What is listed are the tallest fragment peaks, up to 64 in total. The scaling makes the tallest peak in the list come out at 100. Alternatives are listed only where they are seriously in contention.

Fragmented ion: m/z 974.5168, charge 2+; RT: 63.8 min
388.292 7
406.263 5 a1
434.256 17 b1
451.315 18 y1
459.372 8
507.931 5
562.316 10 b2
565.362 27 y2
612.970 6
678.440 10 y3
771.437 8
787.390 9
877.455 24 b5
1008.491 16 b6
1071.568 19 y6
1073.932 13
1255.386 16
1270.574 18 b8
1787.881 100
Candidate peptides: {"[+304.2071]-EQLSDMMMINK[+304.2071]": "almost certain, 99%"}
Molecular formula: C70[13C]14H144N16[15N]4O25S3
Calculated mass: 1947.0125 Da
Precursor error: +3.4 ppm
Matched intensity: 49%
Bond coverage: 7 of 10
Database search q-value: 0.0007
Source protein: Ras GTPase-activating-like protein IQGAP1 (IQGAP1, P46940)
Protein positions: 943-953
Precursor neutral mass: 1947.019 Da
Order taken from the database: L3-D5

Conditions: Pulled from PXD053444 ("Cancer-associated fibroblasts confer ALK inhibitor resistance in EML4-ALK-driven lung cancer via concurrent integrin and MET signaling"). Sample: Homo sapiens. Recorded for this sample: run type: fraction series; extract: whole proteome (no phospho-enrichment); tmt channels: vehicle (DMSO) or ALK inhibitor (AL1), monoculture or coculture with fibroblasts, 4 replicates each; fraction: 17. The enzyme used for digestion was trypsin. Run on Q Exactive.